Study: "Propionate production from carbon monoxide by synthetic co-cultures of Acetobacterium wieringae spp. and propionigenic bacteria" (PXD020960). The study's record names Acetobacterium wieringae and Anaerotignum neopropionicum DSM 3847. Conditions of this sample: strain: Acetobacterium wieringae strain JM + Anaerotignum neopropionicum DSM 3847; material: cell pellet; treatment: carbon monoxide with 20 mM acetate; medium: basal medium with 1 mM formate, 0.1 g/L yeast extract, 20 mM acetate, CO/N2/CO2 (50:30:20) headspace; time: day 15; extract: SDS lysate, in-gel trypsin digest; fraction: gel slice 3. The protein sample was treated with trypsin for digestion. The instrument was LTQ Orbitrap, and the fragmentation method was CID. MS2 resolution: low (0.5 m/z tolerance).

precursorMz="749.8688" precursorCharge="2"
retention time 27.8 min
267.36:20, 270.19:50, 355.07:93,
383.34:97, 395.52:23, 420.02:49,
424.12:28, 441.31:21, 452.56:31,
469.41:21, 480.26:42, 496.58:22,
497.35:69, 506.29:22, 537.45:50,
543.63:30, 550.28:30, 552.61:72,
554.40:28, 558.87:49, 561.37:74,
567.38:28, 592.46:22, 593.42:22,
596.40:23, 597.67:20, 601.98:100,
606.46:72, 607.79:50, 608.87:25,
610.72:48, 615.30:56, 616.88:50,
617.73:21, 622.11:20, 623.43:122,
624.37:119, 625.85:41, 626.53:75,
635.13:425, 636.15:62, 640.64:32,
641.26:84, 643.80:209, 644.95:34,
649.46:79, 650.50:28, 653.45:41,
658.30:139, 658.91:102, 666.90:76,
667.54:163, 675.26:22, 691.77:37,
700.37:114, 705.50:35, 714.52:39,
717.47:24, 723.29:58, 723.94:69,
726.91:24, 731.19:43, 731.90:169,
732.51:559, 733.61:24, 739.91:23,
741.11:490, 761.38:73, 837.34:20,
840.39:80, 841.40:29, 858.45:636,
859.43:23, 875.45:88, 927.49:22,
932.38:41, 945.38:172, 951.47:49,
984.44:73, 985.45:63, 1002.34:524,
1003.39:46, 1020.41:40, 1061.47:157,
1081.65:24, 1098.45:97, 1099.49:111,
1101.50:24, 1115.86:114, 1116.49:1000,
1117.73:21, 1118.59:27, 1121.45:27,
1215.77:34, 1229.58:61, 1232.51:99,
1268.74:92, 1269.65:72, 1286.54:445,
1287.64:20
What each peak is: 567.38 y5, 761.38 y7 +HG, 858.45 y8 +P, 945.38 y9 +S, 1002.34 y10 +G, 1116.49 y11 +N, 1229.58 y12 +I, 1286.54 y13 +G, 643.80 y13++, 700.37 y14++ +I, 270.19 b3 +VIG, 383.34 b4 +I, 497.35 b5 +N, 554.40 b6 +G, 641.26 b7 +S, 875.45 b9 +PH, 932.38 b10 +G, 1061.47 b11 +E, 1118.59 b12 +G, 1232.51 b13 +N, 667.54 b14++ +T, 840.39 y8-H2O, 984.44 y10-H2O, 1098.45 y11-H2O, 1099.49 y11-NH3, 480.26 b5-NH3, 623.43 b7-H2O, 1101.50 b12-NH3, 355.07 a4, 741.11 p-H2O++, 859.43 y8 isotope, 1003.39 y10 isotope, 1287.64 y13 isotope
Peptide matches:
#1 VIGINGSPHGEGNTF | confident, 99%
Calculated monoisotopic mass: 1497.7212 Da; Mass error: +1.2 ppm; Share of listed intensity explained: 57%; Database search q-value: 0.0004; Cleavage: one end was not made by the enzyme; Order not fixed by the main ion series: none